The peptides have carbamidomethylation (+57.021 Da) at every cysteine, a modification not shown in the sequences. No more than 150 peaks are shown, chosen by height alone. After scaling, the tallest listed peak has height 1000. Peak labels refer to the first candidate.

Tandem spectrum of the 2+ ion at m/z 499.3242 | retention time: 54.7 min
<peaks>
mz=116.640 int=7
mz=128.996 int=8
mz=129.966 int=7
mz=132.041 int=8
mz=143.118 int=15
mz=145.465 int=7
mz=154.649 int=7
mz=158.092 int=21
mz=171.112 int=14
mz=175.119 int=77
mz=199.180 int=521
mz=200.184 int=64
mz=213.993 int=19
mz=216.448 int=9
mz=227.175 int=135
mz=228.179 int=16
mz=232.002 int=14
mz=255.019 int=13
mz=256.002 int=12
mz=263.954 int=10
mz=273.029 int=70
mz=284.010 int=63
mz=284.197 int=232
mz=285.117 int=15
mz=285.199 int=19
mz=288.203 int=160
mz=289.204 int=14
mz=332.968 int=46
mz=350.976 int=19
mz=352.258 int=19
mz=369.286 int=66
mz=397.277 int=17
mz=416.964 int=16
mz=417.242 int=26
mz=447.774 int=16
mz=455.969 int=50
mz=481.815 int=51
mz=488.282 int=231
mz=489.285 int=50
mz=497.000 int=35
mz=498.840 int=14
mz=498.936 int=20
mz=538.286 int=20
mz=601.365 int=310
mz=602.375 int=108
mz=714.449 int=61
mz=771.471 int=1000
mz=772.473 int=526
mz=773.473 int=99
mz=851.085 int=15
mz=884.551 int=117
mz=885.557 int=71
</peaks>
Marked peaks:
m/z 175.119: y1 +R
m/z 288.203: y2 +L
m/z 417.242: y3 +E
m/z 488.282: y4 +A
m/z 601.365: y5 +L
m/z 714.449: y6 +L
m/z 771.471: y7 +G
m/z 884.551: y8 +L
m/z 227.175: b2 +LL
m/z 284.197: b3 +G
m/z 397.277: b4 +L
m/z 158.092: y1-NH3
m/z 199.180: a2
m/z 369.286: a4
m/z 143.118: internal LG-CO
m/z 171.112: internal LG
m/z 200.184: a2 M+1
m/z 228.179: b2 M+1
m/z 285.199: b3 M+1
m/z 289.204: y2 M+1
m/z 489.285: y4 M+1
m/z 772.473: y7 M+1
m/z 773.473: y7 M+2
m/z 885.557: y8 M+1
Proposed peptide: LLGLLAELR - secure
Elemental formula: C46H84N12O12
Theoretical neutral mass: 996.6332 Da
Precursor error: +0.7 ppm
Protein's organism: Homo sapiens
Precursor neutral mass: 996.634 Da
Stretches of unproven order: none

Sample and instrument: Sample origin: Homo sapiens. Peptides were generated by digestion with trypsin. Note that fragmentation was by HCD.